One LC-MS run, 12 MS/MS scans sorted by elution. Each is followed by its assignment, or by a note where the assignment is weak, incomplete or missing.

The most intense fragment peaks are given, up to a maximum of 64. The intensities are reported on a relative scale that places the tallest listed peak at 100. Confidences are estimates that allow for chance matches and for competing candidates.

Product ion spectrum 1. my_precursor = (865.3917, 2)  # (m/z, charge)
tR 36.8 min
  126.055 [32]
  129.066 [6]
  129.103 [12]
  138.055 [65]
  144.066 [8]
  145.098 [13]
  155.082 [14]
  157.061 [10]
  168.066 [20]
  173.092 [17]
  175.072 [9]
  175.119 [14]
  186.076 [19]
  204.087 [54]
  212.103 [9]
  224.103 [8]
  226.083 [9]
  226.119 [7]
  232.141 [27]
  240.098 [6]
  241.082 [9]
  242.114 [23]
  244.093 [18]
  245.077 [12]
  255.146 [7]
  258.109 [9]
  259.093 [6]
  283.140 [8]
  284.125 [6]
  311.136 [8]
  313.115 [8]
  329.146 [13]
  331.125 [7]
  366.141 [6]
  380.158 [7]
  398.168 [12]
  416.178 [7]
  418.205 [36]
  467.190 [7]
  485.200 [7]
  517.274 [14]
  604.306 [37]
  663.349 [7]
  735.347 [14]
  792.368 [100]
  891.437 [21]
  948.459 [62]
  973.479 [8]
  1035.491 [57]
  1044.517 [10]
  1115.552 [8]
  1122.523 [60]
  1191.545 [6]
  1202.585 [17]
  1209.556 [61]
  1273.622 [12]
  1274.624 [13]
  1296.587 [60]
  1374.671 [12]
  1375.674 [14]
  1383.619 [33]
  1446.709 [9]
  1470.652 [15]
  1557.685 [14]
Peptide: ATSSSSSSSGVGMSVGQ[Deamidated]GR
Certainty: high
Calculated mass: 1728.7585 Da; Precursor error: +6.0 ppm; Bonds covered: 16 of 18; Protein's organism: Mus musculus
Marked peaks: 175.119 is y_1 | 232.141 is y_2 | 418.205 is y_4 | 517.274 is y_5 | 604.306 is y_6 | 735.347 is y_7 | 792.368 is y_8 | 891.437 is y_9 | 948.459 is y_10 | 1035.491 is y_11 | 1122.523 is y_12 | 1209.556 is y_13 | 1296.587 is y_14 | 1383.619 is y_15 | 1470.652 is y_16 | 1557.685 is y_17 | 173.092 is b_2 | 1191.545 is y_13-H2O | 155.082 is b_2-H2O | 242.114 is b_3-H2O | 329.146 is b_4-H2O | 416.178 is b_5-H2O | 145.098 is a_2 | 157.061 is int(SS-H2O) | 175.072 is int(SS) | 244.093 is int(GQ[Deamidated]G)

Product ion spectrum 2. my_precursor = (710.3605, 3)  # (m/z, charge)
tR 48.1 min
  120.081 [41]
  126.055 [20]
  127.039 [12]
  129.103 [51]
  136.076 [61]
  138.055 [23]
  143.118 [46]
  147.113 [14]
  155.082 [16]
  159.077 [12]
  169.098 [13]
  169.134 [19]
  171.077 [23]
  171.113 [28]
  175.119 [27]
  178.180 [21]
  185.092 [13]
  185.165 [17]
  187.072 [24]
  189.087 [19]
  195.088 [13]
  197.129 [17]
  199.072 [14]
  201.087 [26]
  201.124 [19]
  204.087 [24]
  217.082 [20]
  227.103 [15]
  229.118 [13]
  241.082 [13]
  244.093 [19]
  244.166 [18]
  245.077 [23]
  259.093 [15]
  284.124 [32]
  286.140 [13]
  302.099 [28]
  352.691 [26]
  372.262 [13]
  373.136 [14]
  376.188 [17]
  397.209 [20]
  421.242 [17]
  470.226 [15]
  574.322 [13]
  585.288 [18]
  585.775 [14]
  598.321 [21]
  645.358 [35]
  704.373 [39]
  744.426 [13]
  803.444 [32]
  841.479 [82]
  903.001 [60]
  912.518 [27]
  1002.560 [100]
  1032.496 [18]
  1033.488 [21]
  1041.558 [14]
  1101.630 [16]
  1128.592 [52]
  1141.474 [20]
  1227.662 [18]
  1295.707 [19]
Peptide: VADGQ[Deamidated]ISTEVSEAPVASDKPK
Certainty: fairly high
Calculated mass: 2128.0536 Da; Precursor error: +2.9 ppm; Bonds covered: 14 of 20
Marked peaks: 147.113 is y_1 | 244.166 is y_2 | 372.262 is y_3 | 574.322 is y_5 | 645.358 is y_6 | 744.426 is y_7 | 841.479 is y_8 | 421.242 is y_8++ | 912.518 is y_9 | 1041.558 is y_10 | 1128.592 is y_11 | 1227.662 is y_12 | 171.113 is b_2 | 286.140 is b_3 | 585.288 is b_6 | 129.103 is y_1-H2O | 143.118 is a_2 | 244.093 is int(ADG) | 302.099 is int(DGQ[Deamidated]) | 373.136 is int(ADGQ[Deamidated]) | 397.209 is int(EAPV) | 470.226 is int(PVASD) | 598.321 is int(PVASDK)

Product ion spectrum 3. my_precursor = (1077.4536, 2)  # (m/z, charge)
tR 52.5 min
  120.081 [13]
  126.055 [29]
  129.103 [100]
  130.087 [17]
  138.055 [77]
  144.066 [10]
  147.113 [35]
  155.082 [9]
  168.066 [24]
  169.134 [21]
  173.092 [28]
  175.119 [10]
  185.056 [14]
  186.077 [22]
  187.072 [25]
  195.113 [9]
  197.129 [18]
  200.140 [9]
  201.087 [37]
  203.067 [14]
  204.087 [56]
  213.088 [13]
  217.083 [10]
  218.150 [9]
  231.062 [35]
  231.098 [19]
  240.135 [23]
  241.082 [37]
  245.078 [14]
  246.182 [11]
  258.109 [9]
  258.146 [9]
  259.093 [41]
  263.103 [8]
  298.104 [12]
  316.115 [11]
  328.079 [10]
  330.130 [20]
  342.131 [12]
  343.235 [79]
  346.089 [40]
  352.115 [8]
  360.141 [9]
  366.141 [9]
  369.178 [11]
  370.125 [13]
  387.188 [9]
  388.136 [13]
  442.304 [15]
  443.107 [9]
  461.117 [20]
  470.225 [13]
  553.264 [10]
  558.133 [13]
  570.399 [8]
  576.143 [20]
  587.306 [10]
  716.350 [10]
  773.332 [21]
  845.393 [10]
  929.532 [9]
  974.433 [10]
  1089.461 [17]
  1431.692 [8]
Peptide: DDDDDFDEEETEEKVPVK
Certainty: high
Calculated mass: 2152.8808 Da; Precursor error: +5.5 ppm; Bonds covered: 11 of 17; Protein's organism: Mus musculus
Marked peaks: 147.113 is y_1 | 246.182 is y_2 | 343.235 is y_3 | 442.304 is y_4 | 570.399 is y_5 | 929.532 is y_8 | 1431.692 is y_12 | 716.350 is y_12++ | 231.062 is b_2 | 346.089 is b_3 | 461.117 is b_4 | 576.143 is b_5 | 129.103 is y_1-H2O | 130.087 is y_1-NH3 | 328.079 is b_3-H2O | 443.107 is b_4-H2O | 558.133 is b_5-H2O | 203.067 is a_2 | 342.131 is int(EET-H2O) | 360.141 is int(EET) | 369.178 is int(EEK-H2O) | 370.125 is int(EEE-H2O) | 387.188 is int(EEK) | 388.136 is int(EEE) | 120.081 is imm. F

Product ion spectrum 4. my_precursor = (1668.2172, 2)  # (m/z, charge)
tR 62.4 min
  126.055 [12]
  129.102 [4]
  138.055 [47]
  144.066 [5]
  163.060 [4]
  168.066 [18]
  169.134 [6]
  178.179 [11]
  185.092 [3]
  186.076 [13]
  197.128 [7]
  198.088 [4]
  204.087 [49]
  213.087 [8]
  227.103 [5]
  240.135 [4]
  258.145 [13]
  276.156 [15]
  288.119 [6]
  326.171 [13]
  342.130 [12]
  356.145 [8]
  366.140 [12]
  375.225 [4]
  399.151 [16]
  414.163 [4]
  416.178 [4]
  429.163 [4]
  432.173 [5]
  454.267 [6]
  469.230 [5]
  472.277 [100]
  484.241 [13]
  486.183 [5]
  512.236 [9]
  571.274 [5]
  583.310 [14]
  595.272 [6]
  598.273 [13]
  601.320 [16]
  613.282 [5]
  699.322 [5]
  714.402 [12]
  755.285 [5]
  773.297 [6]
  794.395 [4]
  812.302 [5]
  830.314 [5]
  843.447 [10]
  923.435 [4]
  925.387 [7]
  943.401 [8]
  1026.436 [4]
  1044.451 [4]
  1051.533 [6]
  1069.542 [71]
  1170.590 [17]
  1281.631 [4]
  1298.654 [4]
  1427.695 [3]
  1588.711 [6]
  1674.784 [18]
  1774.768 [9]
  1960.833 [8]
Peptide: GSAESPDEGITTTEGEGEC[Carbamidomethyl]EQ[Deamidated]TPEELEPVEK
Certainty: medium
Marked peaks: 276.156 is y_2 | 375.225 is y_3 | 472.277 is y_4 | 601.320 is y_5 | 714.402 is y_6 | 843.447 is y_7 | 1069.542 is y_9 | 1170.590 is y_10 | 1588.711 is y_13 | 1774.768 is y_15 | 1960.833 is y_17 | 432.173 is b_5 | 773.297 is b_8 | 830.314 is b_9 | 943.401 is b_10 | 1044.451 is b_11 | 129.102 is y_1-H2O | 258.145 is y_2-H2O | 454.267 is y_4-H2O | 583.310 is y_5-H2O | 1051.533 is y_9-H2O | 1281.631 is y_11-H2O | 198.088 is b_3-H2O | 414.163 is b_5-H2O | 755.285 is b_8-H2O | 812.302 is b_9-H2O | 925.387 is b_10-H2O | 1026.436 is b_11-H2O | 169.134 is int(PV-CO) | 185.092 is int(SP) | 197.128 is int(PV) | 213.087 is int(PD) | 227.103 is int(PE) | 288.119 is int(SAE) | 326.171 is int(EPV) | 342.130 is int(PDE) | 356.145 is int(PEE) | 399.151 is int(PDEG) | 429.163 is int(ESPD) | 469.230 is int(PEEL) | 512.236 is int(PDEGI) | 598.273 is int(PEELE) | 613.282 is int(PDEGIT)

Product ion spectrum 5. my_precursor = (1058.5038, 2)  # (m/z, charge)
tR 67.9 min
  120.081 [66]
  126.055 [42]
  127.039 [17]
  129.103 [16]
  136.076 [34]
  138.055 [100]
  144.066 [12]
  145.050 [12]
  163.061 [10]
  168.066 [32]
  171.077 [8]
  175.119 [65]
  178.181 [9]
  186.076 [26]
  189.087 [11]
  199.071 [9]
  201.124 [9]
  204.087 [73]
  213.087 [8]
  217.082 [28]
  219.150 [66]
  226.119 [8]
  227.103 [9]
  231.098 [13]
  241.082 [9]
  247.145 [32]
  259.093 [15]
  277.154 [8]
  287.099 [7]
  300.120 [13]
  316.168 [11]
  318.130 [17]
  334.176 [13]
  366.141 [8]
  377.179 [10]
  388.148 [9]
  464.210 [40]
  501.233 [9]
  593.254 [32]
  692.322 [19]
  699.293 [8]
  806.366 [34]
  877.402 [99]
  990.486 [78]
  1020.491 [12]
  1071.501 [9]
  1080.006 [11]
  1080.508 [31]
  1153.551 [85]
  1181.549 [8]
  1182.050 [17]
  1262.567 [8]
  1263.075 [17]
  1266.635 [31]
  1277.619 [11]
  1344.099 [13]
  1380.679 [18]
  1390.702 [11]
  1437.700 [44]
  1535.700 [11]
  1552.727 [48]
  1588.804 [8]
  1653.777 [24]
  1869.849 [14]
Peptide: FVSQ[Deamidated]TN[Deamidated]GNLYIANVESSDR
Certainty: medium
Not ruled out: FVSQTN[Deamidated]GNLYIANVESSDR selected as M+1 - very low
The extra dalton could be deamidation or an isotope peak.
Protein's organism: Mus musculus
Marked peaks under the best match: 175.119 is y_1 | 377.179 is y_3 | 464.210 is y_4 | 593.254 is y_5 | 692.322 is y_6 | 806.366 is y_7 | 877.402 is y_8 | 990.486 is y_9 | 1153.551 is y_10 | 1266.635 is y_11 | 1380.679 is y_12 | 1437.700 is y_13 | 1552.727 is y_14 | 1653.777 is y_15 | 1869.849 is y_17 | 247.145 is b_2 | 334.176 is b_3 | 1535.700 is y_14-NH3 | 316.168 is b_3-H2O | 219.150 is a_2 | 189.087 is int(SQ[Deamidated]-CO) | 199.071 is int(SQ[Deamidated]-H2O) | 213.087 is int(Q[Deamidated]T-H2O) | 217.082 is int(SQ[Deamidated]) | 231.098 is int(Q[Deamidated]T) | 277.154 is int(LY) | 287.099 is int(N[Deamidated]GN) | 300.120 is int(SQ[Deamidated]T-H2O) | 318.130 is int(SQ[Deamidated]T) | 388.148 is int(TN[Deamidated]GN) | 120.081 is imm. F | 136.076 is imm. Y

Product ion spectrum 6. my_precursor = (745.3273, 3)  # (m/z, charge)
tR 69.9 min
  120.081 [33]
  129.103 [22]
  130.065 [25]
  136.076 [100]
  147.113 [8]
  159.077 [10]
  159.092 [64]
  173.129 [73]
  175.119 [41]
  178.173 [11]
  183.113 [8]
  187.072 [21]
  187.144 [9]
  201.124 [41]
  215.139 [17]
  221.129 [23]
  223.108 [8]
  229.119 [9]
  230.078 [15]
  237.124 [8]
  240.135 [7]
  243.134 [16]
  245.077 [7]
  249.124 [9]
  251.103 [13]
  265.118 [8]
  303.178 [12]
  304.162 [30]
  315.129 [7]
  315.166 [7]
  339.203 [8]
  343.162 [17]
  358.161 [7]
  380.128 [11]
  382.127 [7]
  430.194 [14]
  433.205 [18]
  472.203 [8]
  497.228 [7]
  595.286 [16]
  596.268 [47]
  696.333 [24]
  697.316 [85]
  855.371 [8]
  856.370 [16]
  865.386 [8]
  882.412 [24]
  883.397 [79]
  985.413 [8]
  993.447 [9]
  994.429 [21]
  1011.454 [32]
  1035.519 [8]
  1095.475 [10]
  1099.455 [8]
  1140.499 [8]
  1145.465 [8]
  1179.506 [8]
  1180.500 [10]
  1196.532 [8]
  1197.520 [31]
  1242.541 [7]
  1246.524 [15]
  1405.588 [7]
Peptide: TVNDLEDSYGQ[Deamidated]QWTYEQ[Deamidated]R
Certainty: high
Calculated mass: 2232.9447 Da; Precursor error: +6.9 ppm; Bonds covered: 12 of 17
Marked peaks: 175.119 is y_1 | 304.162 is y_2 | 433.205 is y_3 | 596.268 is y_4 | 697.316 is y_5 | 883.397 is y_6 | 1011.454 is y_7 | 1140.499 is y_8 | 1197.520 is y_9 | 201.124 is b_2 | 315.166 is b_3 | 430.194 is b_4 | 865.386 is y_6-H2O | 993.447 is y_7-H2O | 994.429 is y_7-NH3 | 497.228 is y_7-H2O++ | 1179.506 is y_9-H2O | 1180.500 is y_9-NH3 | 183.113 is b_2-H2O | 856.370 is b_8-H2O | 173.129 is a_2 | 159.077 is int(GQ[Deamidated]-CO) | 187.072 is int(GQ[Deamidated]) | 215.139 is int(LE-CO) | 223.108 is int(SY-CO) | 229.119 is int(DL) | 230.078 is int(ND) | 237.124 is int(TY-CO) | 243.134 is int(LE) | 245.077 is int(ED) | 251.103 is int(SY) | 265.118 is int(TY) | 315.129 is int(GQ[Deamidated]Q) | 343.162 is int(NDL) | 358.161 is int(DLE) | 472.203 is int(NDLE) | 136.076 is imm. Y | 159.092 is imm. W

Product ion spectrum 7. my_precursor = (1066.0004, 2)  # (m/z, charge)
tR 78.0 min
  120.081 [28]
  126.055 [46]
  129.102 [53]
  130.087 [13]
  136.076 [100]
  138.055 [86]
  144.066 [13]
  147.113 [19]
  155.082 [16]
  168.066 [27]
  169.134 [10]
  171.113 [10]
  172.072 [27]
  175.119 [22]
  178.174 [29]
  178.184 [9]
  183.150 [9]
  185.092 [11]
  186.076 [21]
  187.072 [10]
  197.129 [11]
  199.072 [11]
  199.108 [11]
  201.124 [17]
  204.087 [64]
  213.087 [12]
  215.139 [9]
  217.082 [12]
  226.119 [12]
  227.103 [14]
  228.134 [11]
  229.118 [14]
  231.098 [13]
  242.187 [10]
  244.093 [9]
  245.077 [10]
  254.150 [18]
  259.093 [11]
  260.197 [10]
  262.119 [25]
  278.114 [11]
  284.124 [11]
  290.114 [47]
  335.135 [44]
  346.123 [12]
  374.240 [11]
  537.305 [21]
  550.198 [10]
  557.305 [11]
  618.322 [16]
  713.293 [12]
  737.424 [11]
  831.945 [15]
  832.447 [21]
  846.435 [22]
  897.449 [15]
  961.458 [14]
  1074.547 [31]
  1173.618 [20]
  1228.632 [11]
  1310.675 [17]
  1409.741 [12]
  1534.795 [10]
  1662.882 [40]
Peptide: GNYVAC[Carbamidomethyl]GGLDNIC[Carbamidomethyl]SIYNLK
Certainty: fairly high
Calculated mass: 2129.9874 Da; Precursor error: -0.5 ppm; Bonds covered: 8 of 18
Marked peaks: 147.113 is y_1 | 260.197 is y_2 | 374.240 is y_3 | 537.305 is y_4 | 737.424 is y_6 | 897.449 is y_7 | 172.072 is b_2 | 335.135 is b_3 | 129.102 is y_1-H2O | 130.087 is y_1-NH3 | 242.187 is y_2-H2O | 228.134 is int(GGL) | 136.076 is imm. Y

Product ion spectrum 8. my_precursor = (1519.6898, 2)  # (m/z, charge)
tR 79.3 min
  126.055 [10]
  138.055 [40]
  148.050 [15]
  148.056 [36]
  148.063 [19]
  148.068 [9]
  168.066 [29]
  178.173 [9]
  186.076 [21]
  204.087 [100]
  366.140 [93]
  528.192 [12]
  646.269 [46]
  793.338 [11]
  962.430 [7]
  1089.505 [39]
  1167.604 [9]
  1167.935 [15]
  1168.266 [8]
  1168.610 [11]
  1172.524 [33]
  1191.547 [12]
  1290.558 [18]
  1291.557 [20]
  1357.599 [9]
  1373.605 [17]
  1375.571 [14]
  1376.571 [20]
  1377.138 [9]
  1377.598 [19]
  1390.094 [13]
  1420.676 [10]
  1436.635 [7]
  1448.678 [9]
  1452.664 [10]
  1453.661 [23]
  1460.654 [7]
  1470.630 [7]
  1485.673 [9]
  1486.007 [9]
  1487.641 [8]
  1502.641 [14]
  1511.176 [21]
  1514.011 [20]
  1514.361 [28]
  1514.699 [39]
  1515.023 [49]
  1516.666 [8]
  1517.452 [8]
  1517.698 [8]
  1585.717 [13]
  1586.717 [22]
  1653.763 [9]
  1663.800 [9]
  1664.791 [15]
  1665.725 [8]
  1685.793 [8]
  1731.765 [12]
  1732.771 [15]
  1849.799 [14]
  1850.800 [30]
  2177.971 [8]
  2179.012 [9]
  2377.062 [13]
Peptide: no reliable match

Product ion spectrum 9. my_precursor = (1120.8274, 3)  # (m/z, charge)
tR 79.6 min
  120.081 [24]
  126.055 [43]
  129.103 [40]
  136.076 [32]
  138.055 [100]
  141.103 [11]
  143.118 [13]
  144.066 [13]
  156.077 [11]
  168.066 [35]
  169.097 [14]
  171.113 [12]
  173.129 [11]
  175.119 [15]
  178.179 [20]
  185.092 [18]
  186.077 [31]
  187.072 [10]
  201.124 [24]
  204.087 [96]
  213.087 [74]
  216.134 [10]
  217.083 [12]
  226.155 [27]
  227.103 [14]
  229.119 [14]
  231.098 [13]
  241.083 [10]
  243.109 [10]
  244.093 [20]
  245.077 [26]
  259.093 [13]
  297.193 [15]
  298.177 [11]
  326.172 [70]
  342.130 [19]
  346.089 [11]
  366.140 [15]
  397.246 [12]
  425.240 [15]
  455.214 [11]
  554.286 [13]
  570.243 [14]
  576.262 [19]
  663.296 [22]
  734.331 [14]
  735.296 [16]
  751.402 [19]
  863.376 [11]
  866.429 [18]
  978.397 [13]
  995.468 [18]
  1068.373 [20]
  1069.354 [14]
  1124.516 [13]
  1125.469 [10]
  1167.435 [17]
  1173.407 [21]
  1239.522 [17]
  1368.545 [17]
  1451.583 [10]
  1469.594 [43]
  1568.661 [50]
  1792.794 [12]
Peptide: APKPEDIDEEDDDVPDLVENFDEASKNEAN[Deamidated]
Certainty: low
Not ruled out: APKPEDIDEEDDDVPDLVENFDEASKN[Deamidated]EAN - low
The site of the modification is ambiguous.
Marked peaks under the best match: 576.262 is y_5 | 663.296 is y_6 | 734.331 is y_7 | 863.376 is y_8 | 978.397 is y_9 | 1125.469 is y_10 | 1368.545 is y_12 | 1792.794 is y_16 | 169.097 is b_2 | 297.193 is b_3 | 751.402 is b_7 | 866.429 is b_8 | 995.468 is b_9 | 1124.516 is b_10 | 1239.522 is b_11 | 1469.594 is b_13 | 735.296 is b_13++ | 1568.661 is b_14 | 187.072 is y_2-H2O | 1451.583 is b_13-H2O | 141.103 is a_2 | 326.172 is int(PDL) | 342.130 is int(PED) | 346.089 is int(DDD) | 425.240 is int(VPDL) | 455.214 is int(PEDI) | 554.286 is int(PDLVE) | 570.243 is int(PEDID) | 120.081 is imm. F

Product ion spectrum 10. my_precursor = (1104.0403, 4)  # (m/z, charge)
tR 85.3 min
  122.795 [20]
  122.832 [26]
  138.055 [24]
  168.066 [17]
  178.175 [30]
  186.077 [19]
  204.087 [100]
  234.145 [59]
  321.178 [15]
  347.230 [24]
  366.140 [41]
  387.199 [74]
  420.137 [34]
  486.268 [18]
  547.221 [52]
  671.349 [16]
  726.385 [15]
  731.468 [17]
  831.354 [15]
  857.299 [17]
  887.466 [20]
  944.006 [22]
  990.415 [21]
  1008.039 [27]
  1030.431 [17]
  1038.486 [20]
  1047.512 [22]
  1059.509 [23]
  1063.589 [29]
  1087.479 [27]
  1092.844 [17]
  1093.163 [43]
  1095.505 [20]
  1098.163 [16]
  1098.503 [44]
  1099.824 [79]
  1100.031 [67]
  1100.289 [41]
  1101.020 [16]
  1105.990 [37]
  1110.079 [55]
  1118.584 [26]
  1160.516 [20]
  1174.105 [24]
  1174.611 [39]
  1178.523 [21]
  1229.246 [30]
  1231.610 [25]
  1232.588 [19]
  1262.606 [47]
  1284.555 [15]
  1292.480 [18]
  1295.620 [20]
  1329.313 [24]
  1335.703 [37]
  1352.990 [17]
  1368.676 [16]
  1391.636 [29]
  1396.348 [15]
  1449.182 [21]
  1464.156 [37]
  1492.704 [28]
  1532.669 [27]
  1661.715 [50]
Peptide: none found

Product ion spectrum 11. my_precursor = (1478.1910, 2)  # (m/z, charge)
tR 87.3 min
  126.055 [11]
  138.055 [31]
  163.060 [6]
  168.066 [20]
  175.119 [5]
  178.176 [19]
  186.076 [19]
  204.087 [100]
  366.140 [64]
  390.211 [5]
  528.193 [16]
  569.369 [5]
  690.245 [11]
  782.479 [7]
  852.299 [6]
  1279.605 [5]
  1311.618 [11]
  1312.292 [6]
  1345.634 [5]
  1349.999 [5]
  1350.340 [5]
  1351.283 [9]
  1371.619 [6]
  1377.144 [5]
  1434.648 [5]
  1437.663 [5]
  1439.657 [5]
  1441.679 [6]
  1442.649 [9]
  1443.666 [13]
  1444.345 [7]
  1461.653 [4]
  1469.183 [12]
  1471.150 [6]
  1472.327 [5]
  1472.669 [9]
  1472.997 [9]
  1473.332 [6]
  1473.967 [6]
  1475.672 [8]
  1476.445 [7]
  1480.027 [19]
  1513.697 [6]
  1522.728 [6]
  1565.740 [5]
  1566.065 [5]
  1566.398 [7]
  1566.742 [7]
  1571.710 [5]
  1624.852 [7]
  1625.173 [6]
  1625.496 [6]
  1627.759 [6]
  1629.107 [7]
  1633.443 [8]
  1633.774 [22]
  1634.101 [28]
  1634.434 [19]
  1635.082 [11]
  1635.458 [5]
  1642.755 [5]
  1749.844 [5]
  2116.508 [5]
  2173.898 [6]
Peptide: TLQLLNVGEEDDGEYTC[Carbamidomethyl]LAEN[Deamidated]SLGSAR
Certainty: medium
Marked peaks: 175.119 is y_1 | 390.211 is y_4 | 1279.605 is y_12 | 1442.649 is y_13 | 1571.710 is y_14 | 2173.898 is y_20 | 569.369 is b_5 | 782.479 is b_7 | 1513.697 is b_14 | 1469.183 is precursor-H2O++

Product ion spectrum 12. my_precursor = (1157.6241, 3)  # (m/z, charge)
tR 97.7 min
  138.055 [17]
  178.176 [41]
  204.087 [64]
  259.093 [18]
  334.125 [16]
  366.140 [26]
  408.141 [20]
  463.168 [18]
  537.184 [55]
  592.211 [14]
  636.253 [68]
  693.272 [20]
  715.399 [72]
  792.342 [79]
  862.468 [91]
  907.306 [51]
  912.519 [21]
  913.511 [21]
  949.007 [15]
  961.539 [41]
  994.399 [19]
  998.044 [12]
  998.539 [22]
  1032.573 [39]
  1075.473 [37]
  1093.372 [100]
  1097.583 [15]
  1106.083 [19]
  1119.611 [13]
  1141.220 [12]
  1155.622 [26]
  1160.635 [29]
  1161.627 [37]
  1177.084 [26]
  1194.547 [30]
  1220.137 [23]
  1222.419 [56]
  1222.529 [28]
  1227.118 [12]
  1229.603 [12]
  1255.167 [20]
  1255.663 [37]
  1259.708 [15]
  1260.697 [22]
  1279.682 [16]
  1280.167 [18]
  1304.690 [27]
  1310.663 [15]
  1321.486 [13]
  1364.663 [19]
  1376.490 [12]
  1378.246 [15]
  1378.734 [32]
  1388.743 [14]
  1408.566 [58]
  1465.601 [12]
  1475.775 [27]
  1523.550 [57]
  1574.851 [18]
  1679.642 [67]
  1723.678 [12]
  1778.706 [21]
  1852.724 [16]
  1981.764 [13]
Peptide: IKQ[Deamidated]DSNLIGPEGGVLSSTVVSQVQ[Deamidated]AVFPEGALTK
Certainty: low
Not ruled out: IKQDSN[Deamidated]LIGPEGGVLSSTVVSQVQ[Deamidated]AVFPEGALTK - very low
The site of the modification is ambiguous.
Marked peaks under the best match: 715.399 is y_7 | 862.468 is y_8 | 961.539 is y_9 | 1032.573 is y_10 | 1161.627 is y_11 | 1260.697 is y_12 | 1388.743 is y_13 | 1475.775 is y_14 | 1574.851 is y_15 | 1279.682 is y_26++ | 913.511 is b_8 | 1310.663 is b_13 | 949.007 is b_19++ | 998.539 is b_20++ | 1106.083 is b_22++ | 1155.622 is b_23++ | 1220.137 is b_24++ | 1255.663 is b_25++ | 1378.734 is b_27++ | 1097.583 is b_22-NH3++

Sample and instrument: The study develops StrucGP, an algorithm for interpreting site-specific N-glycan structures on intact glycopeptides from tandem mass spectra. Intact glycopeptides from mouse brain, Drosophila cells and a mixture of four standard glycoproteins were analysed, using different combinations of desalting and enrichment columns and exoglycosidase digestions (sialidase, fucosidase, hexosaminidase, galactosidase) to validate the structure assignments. Experimental condition: organism: Mus musculus; material: brain; treatment: sialidase. Proteolysis: trypsin. The measurements used Orbitrap Fusion Lumos as the mass spectrometer and HCD for fragmentation.